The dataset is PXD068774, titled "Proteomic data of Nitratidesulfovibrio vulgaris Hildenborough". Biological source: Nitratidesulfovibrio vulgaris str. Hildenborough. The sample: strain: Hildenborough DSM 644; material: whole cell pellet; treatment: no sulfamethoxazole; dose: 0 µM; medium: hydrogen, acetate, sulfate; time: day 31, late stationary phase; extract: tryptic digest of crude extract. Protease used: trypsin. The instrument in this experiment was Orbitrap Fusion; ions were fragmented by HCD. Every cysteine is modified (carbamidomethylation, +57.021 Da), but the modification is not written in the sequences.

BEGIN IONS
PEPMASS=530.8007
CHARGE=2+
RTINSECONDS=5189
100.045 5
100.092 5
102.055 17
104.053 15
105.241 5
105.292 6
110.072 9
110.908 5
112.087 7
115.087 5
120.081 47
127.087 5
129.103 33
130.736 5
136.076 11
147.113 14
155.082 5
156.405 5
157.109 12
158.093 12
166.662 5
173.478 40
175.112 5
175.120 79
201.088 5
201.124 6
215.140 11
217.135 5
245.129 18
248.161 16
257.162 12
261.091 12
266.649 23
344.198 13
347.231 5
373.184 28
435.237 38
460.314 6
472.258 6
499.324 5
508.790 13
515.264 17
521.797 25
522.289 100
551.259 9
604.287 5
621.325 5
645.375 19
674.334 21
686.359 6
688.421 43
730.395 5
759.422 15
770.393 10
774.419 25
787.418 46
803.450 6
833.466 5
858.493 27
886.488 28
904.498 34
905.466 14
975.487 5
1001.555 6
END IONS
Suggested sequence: RTDLMGLVR (very high, 99%)
Modified residues: none
Formula: C44H81N15O13S
Calculated monoisotopic mass: 1059.5859 Da
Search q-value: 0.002
Cleavage: one end was not made by the enzyme
Stretches of unproven order: L4-G6
Ions assigned:
104.053,imm. M
112.087,imm. R-NH3
157.109,y1-H2O
158.093,y1-NH3
175.120,y1
257.162,y2-NH3
373.184,b3
435.237,b8-NH3++
521.797,p-H2O++
522.289,p-NH3++
674.334,b6
688.421,y6
759.422,a7
770.393,b7-NH3
787.418,b7
803.450,y7
858.493,a8
886.488,b8
904.498,y8